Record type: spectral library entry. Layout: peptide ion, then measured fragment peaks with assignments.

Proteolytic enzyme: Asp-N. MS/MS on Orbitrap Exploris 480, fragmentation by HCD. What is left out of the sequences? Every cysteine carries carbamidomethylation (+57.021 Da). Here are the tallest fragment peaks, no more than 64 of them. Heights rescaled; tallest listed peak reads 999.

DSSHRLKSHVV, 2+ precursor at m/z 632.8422
130.27	84	?
197.10	80	?
217.15	102	y2
306.03	80	?
308.65	67	?
314.57	80	?
339.70	74	?
437.21	77	?
467.25	151	?
506.76	97	?
510.77	357	?
515.76	209	b9-H2O(2+)
516.79	104	?
524.77	869	b9(2+)
551.80	187	?
556.29	75	?
560.30	999	?
565.30	189	b10-H2O(2+)
565.79	146	b10-NH3(2+)
574.30	646	b10(2+)
575.33	187	y10(2+)
583.31	210	?
623.84	111	prec-H2O(2+)
624.33	142	prec-NH3(2+)
713.37	87	?
717.05	86	?
824.44	165	b7
911.47	112	b8
1048.53	173	b9
1186.33	92	?
Confidence: secure, 99%

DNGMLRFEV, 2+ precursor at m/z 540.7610
120.08	322	F immonium
129.10	214	?
133.06	103	?
136.08	46	?
143.05	84	?
156.08	35	?
157.10	33	?
170.06	34	?
172.07	34	internal NG
183.11	97	?
185.06	298	?
185.09	45	?
195.04	179	?
201.12	83	?
202.08	141	a2
212.07	118	b2-H2O
213.05	190	b2-NH3
213.09	46	?
229.12	206	y2-H2O
230.08	439	b2
242.08	49	?
249.12	87	internal FE-CO
253.17	117	?
269.09	78	b3-H2O
270.07	79	b3-NH3
270.19	55	internal LR
277.12	115	internal FE
287.10	398	b3
307.10	103	?
325.11	593	?
401.11	50	b4-NH3
405.22	32	?
451.23	36	?
458.26	45	internal GMLR
518.31	74	?
533.28	34	y4-NH3
546.30	123	internal LRFE
550.30	347	y4
564.32	72	?
624.86	40	?
645.37	128	y5-H2O
652.29	38	?
663.38	999	y5
670.30	145	b6-NH3
687.32	110	b6
706.38	50	?
718.89	60	?
734.36	77	?
752.38	98	?
789.37	66	?
790.89	32	?
794.42	251	y6
806.40	47	a7
817.37	63	b7-NH3
822.49	41	?
834.40	41	b7
851.45	887	y7
918.41	86	?
930.46	77	?
935.44	80	a8
946.41	135	b8-NH3
948.47	51	y8-NH3
963.44	109	b8
976.47	74	?
Confidence: secure, 99%

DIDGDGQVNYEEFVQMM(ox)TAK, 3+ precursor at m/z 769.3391
120.08	753	F immonium
129.10	196	y1-H2O
130.09	42	y1-NH3
136.08	440	Y immonium
141.10	58	?
147.11	94	y1
173.06	52	internal DG
183.11	45	?
186.09	89	internal GQ
201.12	999	a2
218.15	65	y2
229.12	200	b2
240.14	41	?
241.08	41	internal EE-H2O
250.12	57	internal NY-CO
259.09	67	internal EE
265.12	46	internal YE-CO
278.12	40	internal NY
288.08	87	internal DGD
293.11	74	internal YE
300.16	45	?
301.11	50	internal DGQ
319.20	94	y3
344.15	63	b3
422.16	63	internal YEE
455.15	41	?
466.23	69	y4
473.16	79	?
516.20	45	b5
533.28	85	y5-CH4SO
572.23	62	?
597.27	186	y5
644.31	60	?
661.34	106	y6-CH4SO
683.27	47	b7-H2O
687.26	44	?
701.28	104	b7
707.32	55	y6-H2O
708.31	75	y6-NH3
725.33	334	y6
760.40	111	y7-CH4SO
800.35	107	b8
822.18	40	?
824.40	210	y7
830.42	94	?
849.34	44	?
887.43	185	?
887.95	135	?
907.48	105	y8-CH4SO
914.39	80	b9
946.97	138	?
960.97	79	?
971.47	138	y8
996.51	46	?
997.02	63	?
998.01	43	?
1010.51	90	?
1036.52	72	y9-CH4SO
1100.52	142	y9
1148.53	43	?
1165.55	71	y10-CH4SO
1229.56	74	y10
1442.65	44	?
1506.66	42	y12
Confidence: probable, 95%

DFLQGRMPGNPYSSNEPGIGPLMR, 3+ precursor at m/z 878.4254
120.08	33	F immonium
129.10	47	?
155.08	59	internal PG
175.12	70	y1
202.08	33	internal SN
226.08	22	internal NE-H2O
233.13	137	internal PY-CO
235.11	181	a2
242.15	32	internal LQ
244.09	30	internal NE
261.12	58	internal PY
263.10	199	b2
268.17	28	internal PGI
269.13	72	internal PGN
306.16	25	y2
330.15	36	internal PYS-H2O
348.16	46	internal PYS
376.19	62	b3
418.16	27	internal SSNE
420.74	147	y8(2+)
516.30	60	y4
556.29	25	y5-NH3
558.77	60	b10(2+)
573.32	321	y5
607.30	56	b11(2+)
613.29	46	?
678.27	60	internal PYSSNE
680.31	32	b12-NH3(2+)
686.40	43	y6
717.37	109	b6
741.35	43	?
743.42	135	y7
750.86	28	y14-NH3(2+)
759.38	23	y14(2+)
759.88	36	y14(2+)+i
820.42	70	a7
823.45	30	y8-NH3
840.48	999	y8
848.41	167	b7
854.43	38	?
951.51	38	y9-H2O
969.52	93	y9
1002.49	64	b9
1057.51	32	?
1065.52	57	y20(2+)
1071.50	22	?
1083.56	99	y10
1088.53	63	a10
1099.50	40	b10-NH3
1116.53	565	b10
1129.55	64	y21(2+)
1170.59	150	y11
1186.09	23	y22(2+)
1239.62	26	y12-H2O
1240.60	56	y12-NH3
1257.63	248	y12
1291.56	22	?
1348.65	35	a12
1376.64	67	b12
1420.69	45	y13
1463.68	29	b13
1517.74	45	y14
1765.81	33	a16
1793.79	57	b16
Confidence: secure, 99%

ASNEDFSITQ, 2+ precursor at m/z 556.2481
120.08	270	F immonium
129.10	303	?
130.05	61	y1-NH3
131.08	576	a2
136.08	557	?
147.08	64	y1
159.08	999	b2
161.09	757	?
183.11	198	?
201.12	70	?
212.00	76	?
226.12	154	?
244.13	110	?
248.12	242	y2
336.12	54	?
359.16	128	?
362.15	95	?
416.18	73	?
462.16	96	?
476.21	58	?
480.17	57	?
490.16	70	?
508.17	161	?
513.19	108	?
531.21	150	?
550.63	56	?
562.65	60	?
577.32	73	?
588.23	261	?
608.00	83	?
608.33	64	?
613.67	69	?
617.00	76	?
617.33	94	?
617.66	76	?
621.25	69	?
623.00	94	?
623.33	63	?
636.26	61	a6
639.67	59	?
646.25	62	b6-H2O
664.26	73	b6
681.03	61	?
689.03	80	?
689.36	180	?
689.69	105	?
695.04	232	?
695.37	152	?
695.70	66	?
705.29	72	?
713.89	57	?
723.30	187	a7
733.28	275	b7-H2O
751.29	957	b7
765.41	69	?
779.92	60	?
802.30	68	?
818.37	64	?
820.31	135	?
836.38	100	a8
846.36	92	b8-H2O
864.37	195	b8
933.40	345	?
951.41	117	?
Confidence: secure, 99%